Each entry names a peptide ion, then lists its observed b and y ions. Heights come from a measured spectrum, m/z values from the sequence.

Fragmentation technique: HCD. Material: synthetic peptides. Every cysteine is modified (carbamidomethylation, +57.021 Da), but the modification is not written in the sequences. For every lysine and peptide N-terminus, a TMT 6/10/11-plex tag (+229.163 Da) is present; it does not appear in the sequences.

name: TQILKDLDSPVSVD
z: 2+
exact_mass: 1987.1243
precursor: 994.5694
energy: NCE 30
mz_array: [320.145, 331.218, 459.276, 516.266, 572.361, 603.298, 635.910, 685.445, 693.424, 736.940, 785.466, 835.000, 878.516, 928.051, 1042.703, 1157.729, 1270.813, 1303.694, 1385.840, 1416.778, 1472.872]
intensity_array: [1, 6, 6, 9, 6, 5, 8, 5, 100, 26, 9, 41, 34, 17, 2, 3, 1, 1, 6, 2, 4]
ann: ["y3", "b1", "b2", "y5", "b3", "y6", "b7²⁺", "b4", "b8²⁺", "b9²⁺", "b10²⁺", "b11²⁺", "b12²⁺", "b13²⁺", "b5", "b6", "b7", "y10", "b8", "y11", "b9"]

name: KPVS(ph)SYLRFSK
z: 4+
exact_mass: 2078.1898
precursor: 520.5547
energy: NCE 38
mz_array: [294.218, 305.692, 342.744, 376.276, 383.742, 392.278, 440.284, 463.308, 498.264, 521.816, 565.332, 587.428, 610.376]
intensity_array: [100, 2, 4, 16, 5, 10, 8, 29, 2, 5, 19, 8, 42]
ann: ["b1²⁺", "y3²⁺", "b2²⁺", "y1", "y4²⁺", "b3²⁺", "y5²⁺", "y2", "y10³⁺", "y6²⁺", "y7²⁺", "b1", "y3"]

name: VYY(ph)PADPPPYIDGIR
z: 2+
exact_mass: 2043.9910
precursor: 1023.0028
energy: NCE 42
mz_array: [175.119, 288.203, 329.239, 345.224, 460.251, 465.756, 492.302, 573.336, 735.332, 833.452, 903.422, 930.504, 1018.448, 1027.557]
intensity_array: [25, 2, 70, 100, 4, 1, 50, 3, 21, 8, 3, 8, 15, 83]
ann: ["y1", "y2", "b1", "y3", "y4", "y8²⁺", "b2", "y5", "b3", "y7", "b5", "y8", "b6", "y9"]

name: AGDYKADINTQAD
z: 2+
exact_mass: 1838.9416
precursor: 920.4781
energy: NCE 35
mz_array: [134.045, 301.207, 333.140, 358.229, 473.256, 532.811, 590.324, 636.319, 646.866, 703.888, 754.411, 818.441, 853.959, 993.577, 1064.614, 1179.641, 1204.637, 1292.725, 1367.700, 1406.768]
intensity_array: [3, 10, 2, 3, 37, 5, 100, 3, 11, 38, 19, 31, 10, 3, 1, 10, 1, 2, 5, 4]
ann: ["y1", "b1", "y3", "b2", "b3", "b6²⁺", "b7²⁺", "b4", "b8²⁺", "b9²⁺", "b10²⁺", "b11²⁺", "b12²⁺", "b5", "b6", "b7", "y9", "b8", "y10", "b9"]

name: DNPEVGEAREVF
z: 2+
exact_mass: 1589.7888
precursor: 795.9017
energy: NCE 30
mz_array: [345.197, 459.240, 599.307, 621.336, 663.828, 685.335, 713.362, 784.404, 807.400, 906.468, 970.468, 1132.563, 1246.606]
intensity_array: [100, 83, 50, 83, 67, 50, 67, 50, 33, 33, 50, 67, 50]
ann: ["b1", "b2", "b9²⁺", "y5", "b10²⁺", "b4", "b11²⁺", "b5", "y7", "y8", "b7", "y10", "y11"]

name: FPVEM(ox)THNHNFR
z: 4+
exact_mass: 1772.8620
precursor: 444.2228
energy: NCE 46
mz_array: [175.119, 287.148, 322.187, 377.239, 412.699, 436.230, 474.291, 573.289, 573.360, 687.332, 702.402, 824.391, 925.439]
intensity_array: [11, 1, 7, 100, 4, 8, 5, 11, 2, 16, 1, 3, 2]
ann: ["y1", "y4²⁺", "y2", "b1", "y6²⁺", "y3", "b2", "y4", "b3", "y5", "b4", "y6", "y7"]